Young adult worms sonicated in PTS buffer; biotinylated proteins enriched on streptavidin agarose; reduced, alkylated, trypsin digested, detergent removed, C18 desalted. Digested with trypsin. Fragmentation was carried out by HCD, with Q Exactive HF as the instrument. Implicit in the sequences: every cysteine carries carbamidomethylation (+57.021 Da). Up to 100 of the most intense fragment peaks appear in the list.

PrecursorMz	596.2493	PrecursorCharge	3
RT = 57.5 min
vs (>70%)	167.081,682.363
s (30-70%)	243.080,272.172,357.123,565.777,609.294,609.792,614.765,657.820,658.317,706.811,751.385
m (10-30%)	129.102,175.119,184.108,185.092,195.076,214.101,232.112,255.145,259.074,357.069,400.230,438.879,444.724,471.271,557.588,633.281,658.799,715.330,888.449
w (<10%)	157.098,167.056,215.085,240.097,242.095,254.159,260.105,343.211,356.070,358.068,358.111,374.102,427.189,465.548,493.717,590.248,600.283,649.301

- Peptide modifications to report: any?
  Yes, it has phosphorylation on S10.

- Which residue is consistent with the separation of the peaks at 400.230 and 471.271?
  A difference of 71.041 is observed; it matches alanine (A), residue mass 71.037.

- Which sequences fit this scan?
  QMDPSGGQHS(+79.97)PNAQPR
Match probability: 0.99
Other contenders: nothing close

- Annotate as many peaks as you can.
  [(157.098, "int. PS-CO"), (167.081, "int. PS-H2O"), (175.119, "y1"), (185.092, "int. PS"), (232.112, "a2"), (242.095, "b2-H2O"), (243.080, "b2-NH3"), (254.159, "y2-H2O"), (255.145, "y2-NH3"), (260.105, "b2"), (272.172, "y2"), (357.123, "b3-H2O"), (358.111, "b3-NH3"), (400.230, "y3"), (444.724, "y8-H3PO4^2"), (471.271, "y4"), (493.717, "y8^2"), (565.777, "y11-H3PO4^2"), (590.248, "prec-H2O^3"), (609.294, "y12-H3PO4^2"), (609.792, "y12-H3PO4^2 isotope"), (614.765, "y11^2"), (657.820, "y13-H3PO4^2"), (658.317, "y13-H3PO4^2 isotope"), (682.363, "y6"), (706.811, "y13^2"), (715.330, "y14-H3PO4^2"), (751.385, "y7-H3PO4"), (888.449, "y8-H3PO4")]

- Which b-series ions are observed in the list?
  b2.

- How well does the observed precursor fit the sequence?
  Theory gives m/z 596.2491; the error is then +0.4 ppm.

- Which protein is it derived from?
  DAF-15 (daf-15, Q68TI8), residues 681 to 696.